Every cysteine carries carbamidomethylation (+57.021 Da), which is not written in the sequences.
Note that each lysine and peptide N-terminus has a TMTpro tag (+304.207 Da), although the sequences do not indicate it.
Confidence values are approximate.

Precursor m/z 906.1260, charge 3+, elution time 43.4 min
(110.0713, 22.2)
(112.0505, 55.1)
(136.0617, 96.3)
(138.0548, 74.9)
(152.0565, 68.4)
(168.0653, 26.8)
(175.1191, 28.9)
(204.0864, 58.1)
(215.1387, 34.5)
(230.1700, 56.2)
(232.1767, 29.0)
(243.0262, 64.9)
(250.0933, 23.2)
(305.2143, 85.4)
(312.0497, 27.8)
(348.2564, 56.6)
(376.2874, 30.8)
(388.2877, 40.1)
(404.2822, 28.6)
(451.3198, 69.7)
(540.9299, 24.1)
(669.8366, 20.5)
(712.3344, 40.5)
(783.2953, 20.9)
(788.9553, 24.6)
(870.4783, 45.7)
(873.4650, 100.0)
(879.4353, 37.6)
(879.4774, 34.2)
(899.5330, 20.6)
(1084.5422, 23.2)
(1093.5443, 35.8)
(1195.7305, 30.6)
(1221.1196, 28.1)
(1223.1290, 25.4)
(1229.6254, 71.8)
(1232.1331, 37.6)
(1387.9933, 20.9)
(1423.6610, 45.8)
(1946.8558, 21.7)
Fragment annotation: 451.3198 [y1], 404.2822 [b1], 879.4353 [b6], 1423.6610 [b11], 712.3344 [b11^2], 1195.7305 [y5-H3PO4], 870.4783 [y10-H3PO4^2], 1084.5422 [b15-H3PO4^2], 376.2874 [a1], 873.4650 [prec-H3PO4^3], 305.2143 [whole tag]
Ranked matches: {"VSGTDDGERSDS(+79.97)KQDK": 0.90}
Modifications: phosphorylation on S12; Elemental formula: C90[13C]21H186N25[15N]6O44P; Calculated monoisotopic mass: 2715.3534 Da; Bond coverage: 4 of 15; Protein's organism: Homo sapiens

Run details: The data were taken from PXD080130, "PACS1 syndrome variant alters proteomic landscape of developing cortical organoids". The sample was prepared from Homo sapiens. Organoids were sonicated and digested with trypsin on S-Traps, then labelled in five TMTpro 16-plexes with a pooled reference channel. Peptides were split for high-pH reverse-phase fractionation (8 fractions) and Fe-NTA phosphopeptide enrichment (5 fractions), then analysed on an Orbitrap Fusion Lumos. Conditions of this sample: material: cortical organoids. For digestion, trypsin was used. Fragmentation by HCD; spectra measured on Orbitrap Fusion Lumos.